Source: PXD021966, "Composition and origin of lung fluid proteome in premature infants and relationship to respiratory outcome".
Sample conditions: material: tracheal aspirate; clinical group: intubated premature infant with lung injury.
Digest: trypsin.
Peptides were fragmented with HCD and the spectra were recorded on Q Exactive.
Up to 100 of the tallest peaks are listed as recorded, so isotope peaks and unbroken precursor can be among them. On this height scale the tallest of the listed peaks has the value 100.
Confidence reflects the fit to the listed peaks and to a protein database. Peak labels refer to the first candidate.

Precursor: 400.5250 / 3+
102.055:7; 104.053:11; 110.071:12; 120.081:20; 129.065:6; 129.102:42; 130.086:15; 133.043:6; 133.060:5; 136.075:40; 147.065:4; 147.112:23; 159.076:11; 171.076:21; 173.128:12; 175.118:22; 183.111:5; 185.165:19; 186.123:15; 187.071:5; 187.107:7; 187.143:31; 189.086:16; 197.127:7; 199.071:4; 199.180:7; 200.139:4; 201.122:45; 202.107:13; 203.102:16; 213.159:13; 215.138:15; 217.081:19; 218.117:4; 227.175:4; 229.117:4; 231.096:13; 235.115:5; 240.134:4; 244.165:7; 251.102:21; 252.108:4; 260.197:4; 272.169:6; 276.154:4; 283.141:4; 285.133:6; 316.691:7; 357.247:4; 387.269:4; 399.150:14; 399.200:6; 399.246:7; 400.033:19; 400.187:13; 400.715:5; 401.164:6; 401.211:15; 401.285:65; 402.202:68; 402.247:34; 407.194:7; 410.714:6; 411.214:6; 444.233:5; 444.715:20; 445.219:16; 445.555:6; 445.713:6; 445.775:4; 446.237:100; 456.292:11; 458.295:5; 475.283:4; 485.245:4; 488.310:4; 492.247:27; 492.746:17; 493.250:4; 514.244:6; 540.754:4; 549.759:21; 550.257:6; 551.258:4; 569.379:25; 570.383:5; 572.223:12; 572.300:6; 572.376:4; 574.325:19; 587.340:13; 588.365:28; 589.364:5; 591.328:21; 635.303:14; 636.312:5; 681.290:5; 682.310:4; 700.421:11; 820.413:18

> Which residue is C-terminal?
Lysine (K).

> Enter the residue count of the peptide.
10 residues long.

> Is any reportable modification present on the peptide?
No, nothing to report.

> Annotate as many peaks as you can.
y1: 147.112
y2: 276.154
y3: 407.194
y5: 635.303
y7: 820.413
y7^2+: 410.714
y8^2+: 492.247
y9^2+: 549.759
b2: 217.081
y1-H2O: 129.102
y1-NH3: 130.086
y7-NH3^2+: 402.202
y9-H2O^2+: 540.754
b2-H2O: 199.071
a2: 189.086
imm(E): 102.055
imm(M): 104.053
imm(Y): 136.075
y7^2+ M+1: 411.214
y8^2+ M+1: 492.746
y8^2+ M+2: 493.250
y9^2+ M+1: 550.257

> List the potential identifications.
* TDYGKDLMEK - 99%